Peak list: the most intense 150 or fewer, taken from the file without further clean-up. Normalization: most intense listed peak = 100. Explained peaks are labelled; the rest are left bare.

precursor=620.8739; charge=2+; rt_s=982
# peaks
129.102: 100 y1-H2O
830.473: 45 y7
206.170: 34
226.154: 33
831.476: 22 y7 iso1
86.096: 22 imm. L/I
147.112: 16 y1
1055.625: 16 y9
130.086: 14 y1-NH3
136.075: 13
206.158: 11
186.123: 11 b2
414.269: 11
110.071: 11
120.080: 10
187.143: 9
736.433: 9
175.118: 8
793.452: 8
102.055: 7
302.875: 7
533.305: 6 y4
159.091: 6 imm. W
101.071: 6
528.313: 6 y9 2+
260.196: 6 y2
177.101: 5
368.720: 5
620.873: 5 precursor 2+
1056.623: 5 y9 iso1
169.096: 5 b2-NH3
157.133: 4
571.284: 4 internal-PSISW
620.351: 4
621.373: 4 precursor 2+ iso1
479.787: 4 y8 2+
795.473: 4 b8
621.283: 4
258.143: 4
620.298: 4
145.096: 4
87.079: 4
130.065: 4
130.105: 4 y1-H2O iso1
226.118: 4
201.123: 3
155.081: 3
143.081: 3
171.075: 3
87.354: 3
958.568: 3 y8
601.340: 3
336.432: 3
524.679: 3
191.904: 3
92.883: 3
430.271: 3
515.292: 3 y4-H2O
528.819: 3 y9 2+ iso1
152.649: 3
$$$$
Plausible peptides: {"GKPKPSISWLK": 0.99}
Theoretical neutral mass: 1239.7339 Da; Precursor error: -0.6 ppm; Share of listed intensity explained: 55%; Bond coverage: 7 of 10; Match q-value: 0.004; Source protein: Titin (Ttn, A2ASS6); Position in protein: 29378-29388; Taxon: Mus musculus; Precursor neutral mass: 1239.733 Da

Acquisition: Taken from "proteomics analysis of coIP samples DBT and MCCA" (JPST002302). This sample is of Mus musculus origin. Recorded for this sample: genotype: wild type; treatment: anti-DBT antibody pull-down. Proteolysis was carried out with trypsin. The mass spectrometer used was Q Exactive, with HCD as the fragmentation method.